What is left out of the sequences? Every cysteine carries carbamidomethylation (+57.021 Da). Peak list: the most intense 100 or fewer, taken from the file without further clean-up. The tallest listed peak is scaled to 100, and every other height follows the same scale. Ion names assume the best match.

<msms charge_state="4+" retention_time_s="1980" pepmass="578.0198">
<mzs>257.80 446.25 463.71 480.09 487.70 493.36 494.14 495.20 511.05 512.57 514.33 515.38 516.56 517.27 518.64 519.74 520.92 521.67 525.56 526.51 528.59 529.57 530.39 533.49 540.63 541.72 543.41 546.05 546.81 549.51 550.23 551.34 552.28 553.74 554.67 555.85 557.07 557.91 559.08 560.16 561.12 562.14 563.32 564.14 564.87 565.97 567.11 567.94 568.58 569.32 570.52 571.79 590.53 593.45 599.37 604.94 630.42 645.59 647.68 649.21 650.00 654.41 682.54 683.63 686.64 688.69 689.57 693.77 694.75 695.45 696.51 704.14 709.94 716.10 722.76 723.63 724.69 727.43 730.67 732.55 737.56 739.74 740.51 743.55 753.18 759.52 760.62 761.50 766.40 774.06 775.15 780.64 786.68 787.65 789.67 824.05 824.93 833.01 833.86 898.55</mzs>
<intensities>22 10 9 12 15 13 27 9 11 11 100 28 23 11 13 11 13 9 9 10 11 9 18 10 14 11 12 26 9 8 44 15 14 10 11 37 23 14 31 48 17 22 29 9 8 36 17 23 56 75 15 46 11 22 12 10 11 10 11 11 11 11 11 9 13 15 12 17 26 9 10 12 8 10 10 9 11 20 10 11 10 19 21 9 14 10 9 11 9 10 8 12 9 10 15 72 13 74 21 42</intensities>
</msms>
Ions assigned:
514.33: y4+
833.01: b15++
555.85: b15+++
898.55: b16++
824.05: b15-H2O++
515.38: y4+ iso1
Call: DKEDPQEM[Oxidation]PHSPLGSMPEIR [85%]
Modified residues: oxidation on M8
Precursor error: +1.6 ppm
Intensity explained: 19%
Bonds covered: 2 of 19
Neutral mass: 2308.050 Da

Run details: Recorded for this sample: run type: standard; material: synthetic tryptic peptide pool. Measured on Orbitrap Fusion ETD (CID). Fragment m/z values are accurate only to about 0.5. Sample: chemically synthesised peptides.